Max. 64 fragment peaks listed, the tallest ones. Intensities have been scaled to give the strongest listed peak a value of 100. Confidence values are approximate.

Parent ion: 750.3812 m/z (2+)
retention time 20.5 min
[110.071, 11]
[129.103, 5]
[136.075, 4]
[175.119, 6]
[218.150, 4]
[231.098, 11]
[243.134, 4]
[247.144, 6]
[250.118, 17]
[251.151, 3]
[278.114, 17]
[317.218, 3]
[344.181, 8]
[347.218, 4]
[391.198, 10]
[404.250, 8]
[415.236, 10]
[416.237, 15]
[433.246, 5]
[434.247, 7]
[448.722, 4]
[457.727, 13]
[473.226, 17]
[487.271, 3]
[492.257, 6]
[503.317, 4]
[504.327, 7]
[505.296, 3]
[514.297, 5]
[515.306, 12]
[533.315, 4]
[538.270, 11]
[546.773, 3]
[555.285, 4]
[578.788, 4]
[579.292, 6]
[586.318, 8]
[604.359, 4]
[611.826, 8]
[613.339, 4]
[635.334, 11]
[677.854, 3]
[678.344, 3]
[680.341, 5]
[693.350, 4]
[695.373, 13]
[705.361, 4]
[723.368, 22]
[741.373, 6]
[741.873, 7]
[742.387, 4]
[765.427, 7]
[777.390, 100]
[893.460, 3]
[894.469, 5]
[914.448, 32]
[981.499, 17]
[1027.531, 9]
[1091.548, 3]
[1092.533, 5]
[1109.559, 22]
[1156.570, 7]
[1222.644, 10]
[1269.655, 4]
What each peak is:
y1: 175.119
y4: 492.257
y5: 579.292
y6: 680.341
y7: 777.390
y8: 914.448
y8++: 457.727
y9: 1027.531
y10: 1156.570
y10++: 578.788
y11: 1269.655
y11++: 635.334
b2: 231.098
b3: 344.181
b4: 473.226
b6: 723.368
y8-H2O++: 448.722
b6-H2O: 705.361
a6: 695.373
precursor-H2O++: 741.373
precursor-NH3++: 741.873
int EL: 243.134
int LH: 251.151
immonium H: 110.071
immonium Y: 136.075
Interpretation: TELELHPTSPGYR - 99%
Modifications: none; Elemental formula: C66H102N18O22; Mass error: +4.2 ppm; Explained intensity: 53%; Cleavages seen: 9 of 12; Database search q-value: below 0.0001; Precursor neutral mass: 1498.748 Da; Order not shown by the fragments: T1-E2, P10-Y12

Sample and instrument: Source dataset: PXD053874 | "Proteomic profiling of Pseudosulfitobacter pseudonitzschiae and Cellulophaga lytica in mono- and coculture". The study covers Cellulophaga lytica and Pseudosulfitobacter pseudonitzschiae. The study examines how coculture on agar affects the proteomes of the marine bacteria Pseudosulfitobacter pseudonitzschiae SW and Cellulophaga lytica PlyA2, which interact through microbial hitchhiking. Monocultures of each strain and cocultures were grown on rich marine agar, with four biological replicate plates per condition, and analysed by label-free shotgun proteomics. Experimental condition: material: cells from agar colonies; medium: RMAR agar (1.2% agar). enzyme=trypsin. Acquisition details: instrument Orbitrap Exploris 480, fragmentation HCD.